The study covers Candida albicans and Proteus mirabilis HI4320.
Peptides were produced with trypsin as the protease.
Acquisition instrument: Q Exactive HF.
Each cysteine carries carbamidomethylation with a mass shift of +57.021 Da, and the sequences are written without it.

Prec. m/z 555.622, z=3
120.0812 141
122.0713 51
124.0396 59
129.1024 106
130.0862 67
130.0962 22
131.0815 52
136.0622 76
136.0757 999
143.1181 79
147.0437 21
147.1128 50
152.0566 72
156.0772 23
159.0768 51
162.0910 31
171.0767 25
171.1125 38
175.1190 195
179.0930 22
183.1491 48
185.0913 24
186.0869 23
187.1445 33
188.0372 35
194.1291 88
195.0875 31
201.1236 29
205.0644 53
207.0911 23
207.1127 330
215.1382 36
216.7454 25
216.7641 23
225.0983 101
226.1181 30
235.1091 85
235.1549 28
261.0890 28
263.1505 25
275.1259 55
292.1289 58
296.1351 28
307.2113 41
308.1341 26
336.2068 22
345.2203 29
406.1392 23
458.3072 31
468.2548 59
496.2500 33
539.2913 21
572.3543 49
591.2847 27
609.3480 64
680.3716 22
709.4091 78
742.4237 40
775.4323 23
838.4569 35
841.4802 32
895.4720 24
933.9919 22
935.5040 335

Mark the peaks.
{"imm. Y": 136.0757, "int. GL-CO": 143.1181, "int. GL": 171.1125, "y1": 175.1190, "int. LT-CO": 187.1445, "a2": 207.1127, "int. LT": 215.1382, "int. SH": 225.0983, "b2": 235.1091, "b3": 292.1289, "y3": 345.2203, "y4": 458.3072, "y8++": 468.2548, "y5": 572.3543, "int. PEHNL": 591.2847, "y6": 709.4091, "y7": 838.4569, "y8": 935.5040}

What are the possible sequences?
YAGLTSHPEHNLAVR (confidence 99%)

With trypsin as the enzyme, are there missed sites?
The peptide contains none.